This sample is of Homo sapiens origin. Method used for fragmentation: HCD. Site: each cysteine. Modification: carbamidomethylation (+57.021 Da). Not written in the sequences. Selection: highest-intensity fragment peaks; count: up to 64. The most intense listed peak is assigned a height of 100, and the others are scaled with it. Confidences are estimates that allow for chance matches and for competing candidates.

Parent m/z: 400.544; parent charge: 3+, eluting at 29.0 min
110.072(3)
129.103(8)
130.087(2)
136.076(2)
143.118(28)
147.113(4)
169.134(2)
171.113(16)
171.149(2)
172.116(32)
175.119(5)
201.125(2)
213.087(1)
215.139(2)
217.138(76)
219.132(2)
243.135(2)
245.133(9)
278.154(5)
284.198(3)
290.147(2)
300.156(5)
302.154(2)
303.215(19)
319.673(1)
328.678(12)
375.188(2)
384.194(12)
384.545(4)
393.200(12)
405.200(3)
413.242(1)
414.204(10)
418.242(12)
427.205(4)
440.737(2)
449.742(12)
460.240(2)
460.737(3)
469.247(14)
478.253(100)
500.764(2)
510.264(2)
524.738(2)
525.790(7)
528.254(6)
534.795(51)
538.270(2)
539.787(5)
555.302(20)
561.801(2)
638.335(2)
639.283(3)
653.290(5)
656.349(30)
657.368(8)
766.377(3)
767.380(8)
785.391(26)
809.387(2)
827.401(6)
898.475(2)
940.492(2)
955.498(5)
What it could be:
- MLGLETHDRK, 99%
Modifications: none | Intensity explained: 81% | Protein match: COP9 signalosome complex subunit 5 (COPS5, Q92905) | Protein positions: 286-295 | Taxon: Homo sapiens | Observed mass: 1198.610 Da | Residues the ladder does not order: none
Annotation:
- 147.113: y1
- 303.215: y2
- 418.242: y3
- 555.302: y4
- 278.154: y4²⁺
- 656.349: y5
- 328.678: y5²⁺
- 785.391: y6
- 393.200: y6²⁺
- 898.475: y7
- 449.742: y7²⁺
- 955.498: y8
- 478.253: y8²⁺
- 534.795: y9²⁺
- 245.133: b2
- 302.154: b3
- 129.103: y1-H2O
- 130.087: y1-NH3
- 538.270: y4-NH3
- 638.335: y5-H2O
- 319.673: y5-H2O²⁺
- 767.380: y6-H2O
- 384.194: y6-H2O²⁺
- 440.737: y7-H2O²⁺
- 469.247: y8-H2O²⁺
- 525.790: y9-H2O²⁺
- 217.138: a2
- 143.118: internal LG-CO
- 171.113: internal LG
- 215.139: internal LE-CO
- 243.135: internal LE
- 284.198: internal LGL
- 300.156: internal GLE
- 413.242: internal LGLE
- 110.072: imm(H)